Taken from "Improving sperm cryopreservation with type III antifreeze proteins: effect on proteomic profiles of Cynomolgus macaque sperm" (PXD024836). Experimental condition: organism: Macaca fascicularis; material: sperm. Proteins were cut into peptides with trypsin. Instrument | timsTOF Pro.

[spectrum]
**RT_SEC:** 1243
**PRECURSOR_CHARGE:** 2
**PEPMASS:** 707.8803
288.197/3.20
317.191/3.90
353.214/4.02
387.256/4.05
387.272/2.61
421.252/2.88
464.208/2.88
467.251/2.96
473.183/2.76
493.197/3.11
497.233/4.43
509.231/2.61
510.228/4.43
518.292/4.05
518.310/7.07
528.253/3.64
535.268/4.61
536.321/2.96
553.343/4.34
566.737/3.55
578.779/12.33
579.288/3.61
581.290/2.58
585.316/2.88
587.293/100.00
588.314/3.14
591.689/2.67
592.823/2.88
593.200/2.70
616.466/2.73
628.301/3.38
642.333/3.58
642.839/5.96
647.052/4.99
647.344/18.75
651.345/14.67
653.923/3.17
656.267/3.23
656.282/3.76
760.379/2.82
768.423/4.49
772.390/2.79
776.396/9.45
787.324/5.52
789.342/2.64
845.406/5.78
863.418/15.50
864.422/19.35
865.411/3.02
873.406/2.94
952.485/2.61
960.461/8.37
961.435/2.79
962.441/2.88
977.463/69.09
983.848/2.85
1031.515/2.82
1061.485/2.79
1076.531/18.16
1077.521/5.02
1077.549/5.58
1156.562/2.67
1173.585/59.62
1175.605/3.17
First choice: LKPVNSEEMVLR
Probability correct: 0.99
PTMs: none | Matched intensity: 68% | Cleavages seen: 10 of 11 | Neutral mass: 1413.746 Da
Annotation:
288.20: y(2)
387.27: y(3)
518.31: y(4)
578.78: y(10)-NH3²⁺
587.29: y(10)²⁺
642.33: y(11)-H2O²⁺
642.84: y(11)-NH3²⁺
647.34: y(5)
651.35: y(11)²⁺
656.28: PVNSEE internal
768.42: b(7)
776.40: y(6)
845.41: y(7)-H2O
863.42: y(7)
960.46: y(8)-NH3
977.46: y(8)
1076.53: y(9)
1156.56: y(10)-NH3
1173.59: y(10)